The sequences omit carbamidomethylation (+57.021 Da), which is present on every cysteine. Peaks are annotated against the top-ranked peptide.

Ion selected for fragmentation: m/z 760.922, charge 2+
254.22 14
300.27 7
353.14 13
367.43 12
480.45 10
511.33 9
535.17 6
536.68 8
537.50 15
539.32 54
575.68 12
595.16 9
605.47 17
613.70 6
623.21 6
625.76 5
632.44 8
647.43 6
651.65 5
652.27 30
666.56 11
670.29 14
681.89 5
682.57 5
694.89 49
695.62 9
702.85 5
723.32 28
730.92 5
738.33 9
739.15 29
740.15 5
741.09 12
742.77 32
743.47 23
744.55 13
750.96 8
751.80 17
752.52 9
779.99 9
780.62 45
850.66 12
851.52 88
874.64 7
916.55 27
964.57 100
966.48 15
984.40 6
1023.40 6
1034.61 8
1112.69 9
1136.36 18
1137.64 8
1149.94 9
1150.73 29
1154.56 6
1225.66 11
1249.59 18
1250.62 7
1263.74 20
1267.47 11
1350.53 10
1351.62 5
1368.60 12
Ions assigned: y2 at 254.22 | y3 at 367.43 | y4 at 480.45 | y5 at 537.50 | y6 at 666.56 | y7 at 780.62 | y8 at 851.52 | y9 at 964.57 | y10 at 1150.73 | y11 at 1263.74 | y11++ at 632.44 | b5 at 670.29 | b8 at 984.40 | b10 at 1154.56 | b11 at 1267.47 | b12 at 1368.60 | b3-H2O at 353.14 | b4-H2O at 539.32 | b5-H2O at 652.27 | b6-H2O at 723.32 | b8-H2O at 966.48 | b9-H2O at 1023.40 | b10-NH3 at 1137.64 | b11-H2O at 1249.59 | precursor-H2O++ at 751.80
ID: EQLWLANEGLITK(+6)
ID confidence: secure
Mods: a heavy SILAC label on K13
Chemical formula: C63[13C]6H111N17O21
Calculated monoisotopic mass: 1519.8342 Da
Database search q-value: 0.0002
Taxon: Mus musculus
Precursor neutral mass: 1519.829 Da

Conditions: The origin of the sample is Mus musculus. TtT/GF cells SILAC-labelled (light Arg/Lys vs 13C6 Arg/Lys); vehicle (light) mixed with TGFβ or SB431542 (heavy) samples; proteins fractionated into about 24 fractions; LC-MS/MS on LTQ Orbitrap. Sample details: strain: TtT/GF; material: cultured cells; silac mix: vehicle (light) and TGFβ (heavy); fraction: fraction 3. Enzymatic digestion was performed using trypsin. Mass spectrometer used: LTQ Orbitrap. Fragments were measured at unit resolution, so match them within 0.5 m/z.